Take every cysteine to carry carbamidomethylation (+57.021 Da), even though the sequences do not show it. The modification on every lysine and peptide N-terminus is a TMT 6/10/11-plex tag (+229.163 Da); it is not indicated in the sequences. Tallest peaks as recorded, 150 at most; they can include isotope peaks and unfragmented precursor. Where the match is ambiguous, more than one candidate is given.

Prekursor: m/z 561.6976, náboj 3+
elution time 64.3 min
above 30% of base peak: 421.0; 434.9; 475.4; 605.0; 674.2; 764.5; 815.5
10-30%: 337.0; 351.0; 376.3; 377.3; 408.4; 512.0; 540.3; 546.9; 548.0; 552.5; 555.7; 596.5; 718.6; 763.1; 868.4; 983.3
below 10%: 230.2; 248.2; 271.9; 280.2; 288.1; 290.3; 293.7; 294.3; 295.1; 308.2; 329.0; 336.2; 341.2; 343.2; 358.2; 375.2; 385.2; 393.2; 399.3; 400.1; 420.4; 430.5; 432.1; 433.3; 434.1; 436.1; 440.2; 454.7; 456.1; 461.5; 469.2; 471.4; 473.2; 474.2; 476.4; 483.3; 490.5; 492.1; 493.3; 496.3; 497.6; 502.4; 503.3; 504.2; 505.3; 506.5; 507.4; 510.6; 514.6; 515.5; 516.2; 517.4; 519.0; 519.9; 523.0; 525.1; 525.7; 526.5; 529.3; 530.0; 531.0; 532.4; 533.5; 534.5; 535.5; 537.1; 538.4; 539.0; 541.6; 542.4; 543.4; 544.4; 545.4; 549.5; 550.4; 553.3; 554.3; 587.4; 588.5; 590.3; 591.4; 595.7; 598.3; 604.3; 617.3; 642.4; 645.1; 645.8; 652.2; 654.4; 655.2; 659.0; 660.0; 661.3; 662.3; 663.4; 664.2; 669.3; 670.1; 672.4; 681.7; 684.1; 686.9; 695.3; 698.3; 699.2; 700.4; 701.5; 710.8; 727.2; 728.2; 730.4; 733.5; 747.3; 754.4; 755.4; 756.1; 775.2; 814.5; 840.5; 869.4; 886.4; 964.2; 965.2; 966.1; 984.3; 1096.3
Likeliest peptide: KLPAPGADVK
How sure: almost certain, 99%
Close rivals: n/a
Elemental formula: C69[13C]12H138N15[15N]3O19; Calculated mass: 1682.0699 Da; Bonds covered: 7 of 9; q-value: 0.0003; Protein's organism: Homo sapiens
Interpreted peaks: 376.3: y1; 475.4: y2; 590.3: y3; 718.6: y5; 815.5: y6; 408.4: y6++; 587.4: b1; 294.3: b1++; 434.9: b4++; 512.0: b6++; 605.0: b8++; 351.0: b2++ or y5-H2O++; 399.3: b3++ or y6-H2O++; 700.4: b2 or y5-H2O; 555.7: p-H2O+++; 476.4: y2 isotope; 588.5: b1 isotope; 591.4: y3 isotope

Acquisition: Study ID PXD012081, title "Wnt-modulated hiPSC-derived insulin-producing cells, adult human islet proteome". The sample was obtained from Homo sapiens. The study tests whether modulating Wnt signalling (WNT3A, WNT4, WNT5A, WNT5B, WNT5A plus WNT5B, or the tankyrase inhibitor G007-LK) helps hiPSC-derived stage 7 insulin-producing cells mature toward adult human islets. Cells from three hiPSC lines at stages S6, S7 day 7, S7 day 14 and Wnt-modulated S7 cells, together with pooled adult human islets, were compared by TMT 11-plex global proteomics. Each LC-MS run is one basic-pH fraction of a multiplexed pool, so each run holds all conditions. Recorded for this sample: run type: fraction series; material: hiPSC-derived pancreatic endocrine cells and adult pancreatic islets (mixed in TMT pool); extract: basic pH reversed-phase peptide fraction. Digested with trypsin. The fragmentation method was CID, and the measurements were made on Orbitrap Fusion. Expect fragment mass errors of up to 0.5 m/z.